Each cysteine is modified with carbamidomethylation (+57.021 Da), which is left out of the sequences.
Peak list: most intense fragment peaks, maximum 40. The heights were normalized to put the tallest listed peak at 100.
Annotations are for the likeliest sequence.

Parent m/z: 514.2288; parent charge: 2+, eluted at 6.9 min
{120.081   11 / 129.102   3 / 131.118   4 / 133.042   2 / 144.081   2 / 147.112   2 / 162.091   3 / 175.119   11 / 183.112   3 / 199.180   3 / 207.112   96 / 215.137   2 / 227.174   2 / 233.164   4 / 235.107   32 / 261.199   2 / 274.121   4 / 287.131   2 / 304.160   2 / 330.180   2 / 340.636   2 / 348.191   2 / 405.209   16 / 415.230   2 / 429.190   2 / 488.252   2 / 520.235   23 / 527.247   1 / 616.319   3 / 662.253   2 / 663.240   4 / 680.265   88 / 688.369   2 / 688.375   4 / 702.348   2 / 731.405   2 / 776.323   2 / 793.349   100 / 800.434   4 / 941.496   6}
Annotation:
  120.081 F immonium
  133.042 C(cam) immonium
  175.119 y1
  207.112 a2
  235.107 b2
  274.121 internal LC
  287.131 y2-NH3
  304.160 y2
  330.180 b3-H2O
  340.636 y5 2+
  348.191 b3
  405.209 y3
  520.235 y4
  662.253 y5-H2O
  663.240 y5-NH3
  680.265 y5
  776.323 y6-NH3
  793.349 y6
Proposed sequence: SFLCDTER
Probability correct: 99%
Chemical formula: C42H66N12O16S | Calculated monoisotopic mass: 1026.4440 Da | Error: -1.0 ppm | Bond coverage: 6 of 7

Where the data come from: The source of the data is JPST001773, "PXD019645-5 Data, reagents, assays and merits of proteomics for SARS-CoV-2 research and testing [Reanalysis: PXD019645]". Cell lysate digested and fractionated offline (about 48 fractions); fractions analysed by LC-MS/MS on an Orbitrap Fusion Lumos, processed with MaxQuant. For digestion, trypsin was used. Data acquired on Orbitrap Fusion Lumos.